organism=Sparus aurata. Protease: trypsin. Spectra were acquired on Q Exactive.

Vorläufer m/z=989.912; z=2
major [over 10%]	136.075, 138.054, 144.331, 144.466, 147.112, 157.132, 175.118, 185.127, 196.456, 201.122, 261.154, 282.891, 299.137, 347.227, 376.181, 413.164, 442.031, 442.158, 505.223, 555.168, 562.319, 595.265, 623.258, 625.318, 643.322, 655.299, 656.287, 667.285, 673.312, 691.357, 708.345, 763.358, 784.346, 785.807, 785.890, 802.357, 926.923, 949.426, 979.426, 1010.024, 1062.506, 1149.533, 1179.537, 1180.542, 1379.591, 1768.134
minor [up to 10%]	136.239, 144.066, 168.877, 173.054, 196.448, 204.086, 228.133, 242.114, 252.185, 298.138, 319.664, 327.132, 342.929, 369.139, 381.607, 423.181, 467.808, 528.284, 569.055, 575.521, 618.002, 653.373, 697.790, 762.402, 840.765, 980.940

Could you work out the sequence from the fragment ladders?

For precursor m/z 989.912 and charge 2+: neutral mass 1977.809 Da.

y-ion series, C-terminus onward, starting at 19.018 (water plus a proton):
y1 147.112: +128.094 = K
y2 261.154: +114.042 = N
y3 376.181: +115.027 = D
y4 505.223: +129.042 = E
y6 673.312: +168.089 = a gap that fits A + P (order open)
y7 802.357: +129.045 = E
y8 949.426: +147.069 = F
y9 1062.506: +113.080 = L/I
y10 1149.533: +87.027 = S
y12 1379.591: +230.058 = possibly D + D
From: last y ion; to: whole peptide (MH+); difference: 599.23 = a gap, left open

b series, read from the N-terminus, starting from a proton (1.007):
b2 327.132: +326.125 = possibly Y + Y
b3 442.158: +115.026 = D

Between the cleavages of b 442.158 and y 1379.591, by the precursor mass: 158.08 = a gap that fits A + S, or G + T (order open)

Together the steps give {326.125}D{158.08}{230.058}SLFE{168.089}EDNK, with each open stretch written as its mass. Leu and Ile weigh the same, so both are written L.

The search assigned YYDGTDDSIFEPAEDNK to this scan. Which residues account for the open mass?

326.125 Da is YY, whose residues add up to 326.127.
158.08 Da is GT, whose residues add up to 158.069.
230.058 Da is DD, whose residues add up to 230.054.
168.089 Da is PA, whose residues add up to 168.090.
Total: 1977.812 Da calculated, 1977.809 Da from the precursor.

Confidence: 99%
Explained peaks: 673.312 y6; 136.075 Imm-Y; 299.137 a2; 949.426 y8; 147.112 y1; 261.154 y2; 802.357 y7; 656.287 y6-NH3; 1062.506 y9; 376.181 y3; 1149.533 y10; 505.223 y4; 784.346 y7-H2O; 655.299 y6-H2O; 1379.591 y12; 442.158 b3; 413.164 PAED internal; 201.122 SI internal; 298.138 EPA internal; 327.132 b2; 173.054 DG internal